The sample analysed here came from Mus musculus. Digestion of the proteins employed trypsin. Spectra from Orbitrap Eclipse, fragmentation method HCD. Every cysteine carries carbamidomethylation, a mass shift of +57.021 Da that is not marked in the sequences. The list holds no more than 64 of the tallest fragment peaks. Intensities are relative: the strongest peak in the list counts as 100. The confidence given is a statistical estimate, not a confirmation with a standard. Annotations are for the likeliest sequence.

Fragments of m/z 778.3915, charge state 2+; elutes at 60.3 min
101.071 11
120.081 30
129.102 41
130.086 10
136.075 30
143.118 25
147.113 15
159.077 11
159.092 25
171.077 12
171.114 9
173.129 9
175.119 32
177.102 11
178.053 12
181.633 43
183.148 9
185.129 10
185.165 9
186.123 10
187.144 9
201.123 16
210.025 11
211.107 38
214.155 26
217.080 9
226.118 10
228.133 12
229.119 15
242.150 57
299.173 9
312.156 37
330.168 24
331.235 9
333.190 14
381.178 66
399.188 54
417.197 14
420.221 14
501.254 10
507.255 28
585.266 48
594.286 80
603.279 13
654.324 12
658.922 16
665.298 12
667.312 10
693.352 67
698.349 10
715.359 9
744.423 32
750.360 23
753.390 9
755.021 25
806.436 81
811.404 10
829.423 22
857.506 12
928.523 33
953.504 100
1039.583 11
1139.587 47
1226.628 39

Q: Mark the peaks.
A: 120.081 (Imm-F), 159.077 (int(GT)), 159.092 (Imm-W), 175.119 (y1), 201.123 (a2), 211.107 (b2-H2O), 229.119 (b2), 312.156 (b3-H2O), 330.168 (b3), 333.190 (y3), 399.188 (b4-H2O), 417.197 (b4), 420.221 (y4), 507.255 (y5), 585.266 (b5-H2O), 594.286 (y6), 603.279 (b5), 693.352 (y7), 750.360 (b6), 806.436 (y8), 953.504 (y9), 1139.587 (y10), 1226.628 (y11)

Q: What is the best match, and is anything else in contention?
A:
1. [+42.0106]-SVTSWFLVSSSGTR - 99%

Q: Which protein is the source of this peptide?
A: Centrosomal protein of 170 kDa protein B (Cep170b, Q80U49), residues 2 to 15.

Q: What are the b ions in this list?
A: b2, b3, b4, b5 and b6.

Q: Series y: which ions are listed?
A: y1, y3, y4, y5, y6, y7, y8, y9, y10 and y11.

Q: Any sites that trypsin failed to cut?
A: No site was missed.